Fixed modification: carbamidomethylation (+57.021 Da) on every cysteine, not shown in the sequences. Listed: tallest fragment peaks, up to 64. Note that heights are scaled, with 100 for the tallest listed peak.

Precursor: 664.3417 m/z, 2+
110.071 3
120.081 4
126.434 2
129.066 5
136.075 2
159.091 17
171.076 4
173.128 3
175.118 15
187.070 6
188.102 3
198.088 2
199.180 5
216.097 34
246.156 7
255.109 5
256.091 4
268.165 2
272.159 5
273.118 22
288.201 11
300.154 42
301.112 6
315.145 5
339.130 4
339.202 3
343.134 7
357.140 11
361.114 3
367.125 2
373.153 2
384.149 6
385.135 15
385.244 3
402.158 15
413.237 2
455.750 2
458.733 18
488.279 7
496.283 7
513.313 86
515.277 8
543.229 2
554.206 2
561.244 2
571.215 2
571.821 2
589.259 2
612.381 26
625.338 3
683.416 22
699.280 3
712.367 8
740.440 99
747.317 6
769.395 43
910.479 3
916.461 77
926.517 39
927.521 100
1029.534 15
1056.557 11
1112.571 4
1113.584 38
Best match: TNGEWGAVPAVAR
Reliability: 99%
PTMs: none; Formula: C58H90N18O18; Mass error: +0.6 ppm; Explained intensity: 49%; Bond coverage: 9 of 12; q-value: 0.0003; Protein: Aconitate hydratase, mitochondrial (SMACR_03518, A0A8S9A201); Residues: 603-615; Species: Sordaria macrospora; Termini: one end was not made by the enzyme; Order not shown by the fragments: T1-N2, P9-V11
Assigned peaks:
internal GA	129.066
immonium W	159.091
y1	175.118
internal GE	187.070
a2	188.102
b2-H2O	198.088
b2	216.097
y2	246.156
b3-H2O	255.109
b3-NH3	256.091
internal AVP	268.165
b3	273.118
internal NGE	301.112
internal WGA	315.145
internal AVPA	339.202
b4-H2O	384.149
b4-NH3	385.135
b4	402.158
y5-NH3	496.283
y5	513.313
b5-NH3	571.215
y6	612.381
y7	683.416
y8	740.440
y9	926.517
y11	1112.571

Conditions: This one is from Sordaria macrospora. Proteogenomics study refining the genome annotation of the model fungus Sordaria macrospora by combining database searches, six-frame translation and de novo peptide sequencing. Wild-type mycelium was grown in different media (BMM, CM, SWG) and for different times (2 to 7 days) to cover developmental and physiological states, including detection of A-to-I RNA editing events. Experimental condition: strain: R19027 (wild type); genotype: wild type; genome: PRJNA391581; material: mycelium; time: 7 days; medium: BMM liquid medium; method: trypsin digestion, pH 8. Enzymatic digestion was performed using trypsin.